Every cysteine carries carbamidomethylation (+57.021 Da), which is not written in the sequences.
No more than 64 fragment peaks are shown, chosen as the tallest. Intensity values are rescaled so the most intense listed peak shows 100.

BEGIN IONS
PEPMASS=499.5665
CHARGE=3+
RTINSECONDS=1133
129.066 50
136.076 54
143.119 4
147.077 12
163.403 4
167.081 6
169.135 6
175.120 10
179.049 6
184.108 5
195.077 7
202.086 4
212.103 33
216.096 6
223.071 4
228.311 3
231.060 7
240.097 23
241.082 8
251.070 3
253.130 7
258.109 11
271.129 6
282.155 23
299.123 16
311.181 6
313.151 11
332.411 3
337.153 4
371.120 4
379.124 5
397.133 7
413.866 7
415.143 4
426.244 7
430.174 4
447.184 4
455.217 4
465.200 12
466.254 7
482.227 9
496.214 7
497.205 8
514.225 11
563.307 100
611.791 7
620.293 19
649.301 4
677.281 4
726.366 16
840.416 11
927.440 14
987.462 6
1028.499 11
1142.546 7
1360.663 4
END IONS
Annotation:
y5	563.307
immonium Y	136.076
int. PN	212.103
b2-H2O	240.097
y5++	282.155
y11++	620.293
y6	726.366
y8	927.440
int. PNT	313.151
b2	258.109
y7	840.416
y9	1028.499
int. PNTSN	514.225
b2-NH3	241.082
y10	1142.546
y11+++	413.866
y4	466.254
y11-NH3++	611.791
y2	253.130
int. PGR	311.181
int. NT	216.096
int. PN-CO	184.108
b3-H2O	337.153
y8-H2O++	455.217
Peptide call: EQPNTSNYPGRPH, probability 99%
Mods: none; Calculated mass: 1495.6804 Da; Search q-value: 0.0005; Precursor neutral mass: 1495.678 Da; Termini: one end was not made by the enzyme

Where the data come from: Species in the dataset: Lathyrus oleraceus and Aspergillus oryzae RIB40. Sample details: material: aqueous extract of colonized pea; time: 7 days; medium: whole yellow pea (solid-state fermentation). Protein cleavage by trypsin. Analysis was carried out on Orbitrap Exploris 480.